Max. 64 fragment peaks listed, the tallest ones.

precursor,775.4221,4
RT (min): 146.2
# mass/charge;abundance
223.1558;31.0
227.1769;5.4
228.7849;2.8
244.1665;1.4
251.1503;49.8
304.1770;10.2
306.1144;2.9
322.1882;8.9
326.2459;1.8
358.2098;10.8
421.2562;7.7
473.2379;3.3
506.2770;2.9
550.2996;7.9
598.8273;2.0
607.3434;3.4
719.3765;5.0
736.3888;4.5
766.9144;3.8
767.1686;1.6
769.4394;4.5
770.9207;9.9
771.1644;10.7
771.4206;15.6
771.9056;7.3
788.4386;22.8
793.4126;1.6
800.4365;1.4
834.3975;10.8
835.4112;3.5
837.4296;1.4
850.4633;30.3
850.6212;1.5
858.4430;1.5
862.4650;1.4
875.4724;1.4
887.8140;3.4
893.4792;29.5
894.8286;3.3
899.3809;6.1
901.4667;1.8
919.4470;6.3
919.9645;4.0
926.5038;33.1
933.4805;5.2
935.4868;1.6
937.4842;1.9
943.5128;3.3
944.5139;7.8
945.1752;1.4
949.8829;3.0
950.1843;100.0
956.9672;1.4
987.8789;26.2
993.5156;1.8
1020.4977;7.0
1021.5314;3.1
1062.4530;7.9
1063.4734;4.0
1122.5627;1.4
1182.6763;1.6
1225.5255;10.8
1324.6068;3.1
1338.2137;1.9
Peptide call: HLAVEWGPQNIRVNSLAPGAISGTEGLRR
Match probability: 90%
Formula: C135H220N44O40 | Monoisotopic mass: 3097.6533 Da | Explained intensity: 72% | Bond coverage: 10 of 28 | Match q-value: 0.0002 | Species: Mus musculus | Measured neutral mass: 3097.659 Da | Order not fixed by the main ion series: P8-A17, P18-I21, G23-R29
Matched peaks: y7 = 788.4386 | y8 = 875.4724 | y12++ = 607.3434 | y22+++ = 769.4394 | y24+++ = 850.4633 | y25+++ = 893.4792 | y26+++ = 926.5038 | y27+++ = 950.1843 | y28+++ = 987.8789 | b2 = 251.1503 | b3 = 322.1882 | b4 = 421.2562 | b5 = 550.2996 | b6 = 736.3888 | b7 = 793.4126 | b17++ = 943.5128 | y7-NH3 = 771.4206 | y8-NH3 = 858.4430 | y12-NH3++ = 598.8273 | b3-H2O = 304.1770 | a2 = 223.1558 | precursor-H2O++++ = 770.9207 | precursor-NH3++++ = 771.1644
Looks chimeric with: GTM(+15.99)LGKIEFEGQSVDFVDPNK/3 at m/z 776.38, with b3 = 306.1144 | y3 = 358.2098 | y4 = 473.2379 | y6 = 719.3765 | y7 = 834.3975 | b9 = 993.5156 | y9 = 1020.4977 | b10 = 1122.5627

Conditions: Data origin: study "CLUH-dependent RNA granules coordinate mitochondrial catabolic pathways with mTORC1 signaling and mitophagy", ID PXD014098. The sample was sourced from Mus musculus. The sample: material: primary hepatocytes; genotype: liver-specific Cluh knockout. Protein cleavage by trypsin. Fragmentation was carried out by HCD, with Q Exactive as the instrument.